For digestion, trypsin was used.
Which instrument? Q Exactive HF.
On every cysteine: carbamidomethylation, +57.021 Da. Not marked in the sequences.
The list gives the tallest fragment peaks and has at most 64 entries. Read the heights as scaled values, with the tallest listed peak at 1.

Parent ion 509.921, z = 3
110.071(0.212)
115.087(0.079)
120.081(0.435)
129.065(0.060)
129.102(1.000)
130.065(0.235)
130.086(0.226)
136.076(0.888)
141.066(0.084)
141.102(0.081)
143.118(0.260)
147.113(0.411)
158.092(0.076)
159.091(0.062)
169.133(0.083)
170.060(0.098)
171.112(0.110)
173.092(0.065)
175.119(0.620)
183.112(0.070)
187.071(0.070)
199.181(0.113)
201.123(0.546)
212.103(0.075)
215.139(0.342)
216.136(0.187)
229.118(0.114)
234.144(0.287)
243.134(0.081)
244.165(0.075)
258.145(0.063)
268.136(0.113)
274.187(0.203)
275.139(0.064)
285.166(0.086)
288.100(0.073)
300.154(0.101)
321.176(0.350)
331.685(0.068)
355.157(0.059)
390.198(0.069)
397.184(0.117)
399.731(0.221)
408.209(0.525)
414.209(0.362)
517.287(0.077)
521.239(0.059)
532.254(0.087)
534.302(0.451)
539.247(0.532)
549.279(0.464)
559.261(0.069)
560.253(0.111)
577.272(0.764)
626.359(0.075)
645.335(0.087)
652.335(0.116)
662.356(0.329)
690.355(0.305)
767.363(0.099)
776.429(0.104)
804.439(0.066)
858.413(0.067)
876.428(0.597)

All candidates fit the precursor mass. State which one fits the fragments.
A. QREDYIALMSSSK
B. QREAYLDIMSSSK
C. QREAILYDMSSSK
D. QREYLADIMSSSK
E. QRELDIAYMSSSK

Best fit: D
For the b and y ions, the match counts are 9 for A, 10 for B, 7 for C, 12 for D and 7 for E.

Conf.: confident
Assigned peaks:
129.102	y1-H2O
130.086	y1-NH3
136.076	imm(Y)
147.113	y1
187.071	AD internal
201.123	DI-CO internal
216.136	y2-H2O
229.118	DI internal
234.144	y2
268.136	b2-NH3
285.166	b2
300.154	LAD internal
321.176	y3
390.198	y4-H2O
397.184	b3-NH3
408.209	y4
414.209	b3
521.239	y5-H2O
539.247	y5
549.279	a4
559.261	b4-H2O
560.253	b4-NH3
577.272	b4
652.335	y6
690.355	b5
767.363	y7
858.413	b7-H2O
876.428	b7